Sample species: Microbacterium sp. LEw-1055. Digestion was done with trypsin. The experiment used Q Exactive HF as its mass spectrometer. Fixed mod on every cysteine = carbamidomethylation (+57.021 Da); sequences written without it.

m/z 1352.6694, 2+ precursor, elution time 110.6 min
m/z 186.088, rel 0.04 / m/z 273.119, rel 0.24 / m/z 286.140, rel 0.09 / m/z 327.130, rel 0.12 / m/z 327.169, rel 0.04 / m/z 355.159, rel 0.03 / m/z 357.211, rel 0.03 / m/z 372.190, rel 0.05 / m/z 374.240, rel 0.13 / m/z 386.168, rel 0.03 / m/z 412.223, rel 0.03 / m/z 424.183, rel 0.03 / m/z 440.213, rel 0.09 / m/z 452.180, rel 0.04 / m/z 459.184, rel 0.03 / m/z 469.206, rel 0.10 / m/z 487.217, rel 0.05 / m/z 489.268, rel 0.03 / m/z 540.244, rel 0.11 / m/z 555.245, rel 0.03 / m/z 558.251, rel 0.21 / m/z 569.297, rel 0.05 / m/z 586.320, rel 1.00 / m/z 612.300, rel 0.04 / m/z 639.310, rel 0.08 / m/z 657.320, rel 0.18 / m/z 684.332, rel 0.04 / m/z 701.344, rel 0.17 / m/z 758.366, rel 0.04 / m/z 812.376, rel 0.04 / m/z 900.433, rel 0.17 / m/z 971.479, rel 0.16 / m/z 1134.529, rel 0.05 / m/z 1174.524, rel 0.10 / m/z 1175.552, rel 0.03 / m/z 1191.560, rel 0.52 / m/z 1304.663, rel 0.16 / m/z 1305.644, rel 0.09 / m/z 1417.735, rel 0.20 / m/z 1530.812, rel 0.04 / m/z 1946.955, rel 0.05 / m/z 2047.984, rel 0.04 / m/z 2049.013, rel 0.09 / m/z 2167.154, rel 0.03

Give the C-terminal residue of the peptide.
K, that is, lysine.

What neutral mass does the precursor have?
2703.324 Da, found by subtracting 1.00728 from the m/z and multiplying the difference by 2.

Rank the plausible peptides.
SGQVDAVTTDEAILIGYAAQDPDNLK, probability 99%

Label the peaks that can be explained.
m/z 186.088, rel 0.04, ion internal GQ / m/z 273.119, rel 0.24, ion b3 / m/z 286.140, rel 0.09, ion internal VDA / m/z 327.130, rel 0.12, ion internal PDN / m/z 327.169, rel 0.04, ion n/a / m/z 355.159, rel 0.03, ion b4-NH3 / m/z 357.211, rel 0.03, ion y3-NH3 / m/z 372.190, rel 0.05, ion b4 / m/z 374.240, rel 0.13, ion y3 / m/z 386.168, rel 0.03, ion internal AAQD / m/z 412.223, rel 0.03, ion n/a / m/z 424.183, rel 0.03, ion n/a / m/z 440.213, rel 0.09, ion internal PDNL / m/z 452.180, rel 0.04, ion n/a / m/z 459.184, rel 0.03, ion n/a / m/z 469.206, rel 0.10, ion b5-H2O / m/z 487.217, rel 0.05, ion b5 / m/z 489.268, rel 0.03, ion y4 / m/z 540.244, rel 0.11, ion b6-H2O / m/z 555.245, rel 0.03, ion n/a / m/z 558.251, rel 0.21, ion b6 / m/z 569.297, rel 0.05, ion y5-NH3 / m/z 586.320, rel 1.00, ion y5 / m/z 612.300, rel 0.04, ion n/a / m/z 639.310, rel 0.08, ion b7-H2O / m/z 657.320, rel 0.18, ion b7 / m/z 684.332, rel 0.04, ion n/a / m/z 701.344, rel 0.17, ion y6 / m/z 758.366, rel 0.04, ion b8 / m/z 812.376, rel 0.04, ion y7-NH3 / m/z 900.433, rel 0.17, ion y8 / m/z 971.479, rel 0.16, ion y9 / m/z 1134.529, rel 0.05, ion y10 / m/z 1174.524, rel 0.10, ion b12 / m/z 1175.552, rel 0.03, ion n/a / m/z 1191.560, rel 0.52, ion y11 / m/z 1304.663, rel 0.16, ion y12 / m/z 1305.644, rel 0.09, ion n/a / m/z 1417.735, rel 0.20, ion y13 / m/z 1530.812, rel 0.04, ion y14 / m/z 1946.955, rel 0.05, ion y18 / m/z 2047.984, rel 0.04, ion y19 / m/z 2049.013, rel 0.09, ion n/a / m/z 2167.154, rel 0.03, ion n/a

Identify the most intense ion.
You are looking at y5 at m/z 586.320, which corresponds to the last 5 residues (PDNLK), charge 1+.

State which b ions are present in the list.
b3, b4, b5, b6, b7, b8 and b12.

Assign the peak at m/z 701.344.
m/z 701.344 is due to y6, that is, the last 6 residues (DPDNLK), charge 1+.